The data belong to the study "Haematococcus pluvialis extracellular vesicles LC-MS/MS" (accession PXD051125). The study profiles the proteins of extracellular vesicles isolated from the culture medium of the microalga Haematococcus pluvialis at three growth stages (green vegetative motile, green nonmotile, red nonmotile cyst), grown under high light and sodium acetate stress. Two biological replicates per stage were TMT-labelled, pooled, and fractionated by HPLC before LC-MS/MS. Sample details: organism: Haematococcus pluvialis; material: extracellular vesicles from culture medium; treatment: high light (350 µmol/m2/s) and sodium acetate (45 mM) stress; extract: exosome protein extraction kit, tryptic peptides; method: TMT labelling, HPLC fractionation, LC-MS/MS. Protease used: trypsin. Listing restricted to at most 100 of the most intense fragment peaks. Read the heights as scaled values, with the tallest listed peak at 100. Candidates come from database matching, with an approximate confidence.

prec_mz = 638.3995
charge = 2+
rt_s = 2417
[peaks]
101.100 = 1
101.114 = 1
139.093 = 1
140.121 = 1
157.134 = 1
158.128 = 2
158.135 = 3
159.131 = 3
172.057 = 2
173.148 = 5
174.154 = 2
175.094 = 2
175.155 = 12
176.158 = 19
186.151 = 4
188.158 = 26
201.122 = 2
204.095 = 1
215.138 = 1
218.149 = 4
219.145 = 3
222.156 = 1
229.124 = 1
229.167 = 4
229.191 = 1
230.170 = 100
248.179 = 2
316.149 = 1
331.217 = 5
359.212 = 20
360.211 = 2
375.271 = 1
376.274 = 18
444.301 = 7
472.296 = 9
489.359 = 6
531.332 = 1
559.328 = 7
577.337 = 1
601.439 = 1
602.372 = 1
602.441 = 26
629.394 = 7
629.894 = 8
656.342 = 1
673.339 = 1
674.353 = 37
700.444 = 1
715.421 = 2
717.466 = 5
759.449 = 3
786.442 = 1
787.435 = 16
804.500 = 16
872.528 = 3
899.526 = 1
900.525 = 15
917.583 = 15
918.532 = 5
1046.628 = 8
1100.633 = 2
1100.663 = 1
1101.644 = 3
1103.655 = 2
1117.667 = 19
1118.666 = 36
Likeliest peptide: [TMT6plex]-ELSDLIK[TMT6plex]
Estimated confidence: secure
Runners-up: none close
Modifications: a TMT 6/10/11-plex tag on the N-terminus and a TMT 6/10/11-plex tag on K7 | Chemical formula: C52[13C]8H104N10[15N]2O17 | Calculated monoisotopic mass: 1274.7851 Da | Error: -0.5 ppm | Bond coverage: 6 of 6
Fragment assignments: internal LS = 201.122; whole tag = 230.170; internal LSD = 316.149; a1 = 331.217; b1 = 359.212; y1 = 376.274; a2 = 444.301; b2 = 472.296; y2 = 489.359; a3 = 531.332; b3 = 559.328; y3 = 602.441; prec-H2O²⁺ = 629.394; prec-H2O²⁺ M+1 = 629.894; b4-H2O = 656.342; b4 = 674.353; y4-NH3 = 700.444; y4 = 717.466; b5 = 787.435; y5 = 804.500; a6 = 872.528; b6 = 900.525; y6 = 917.583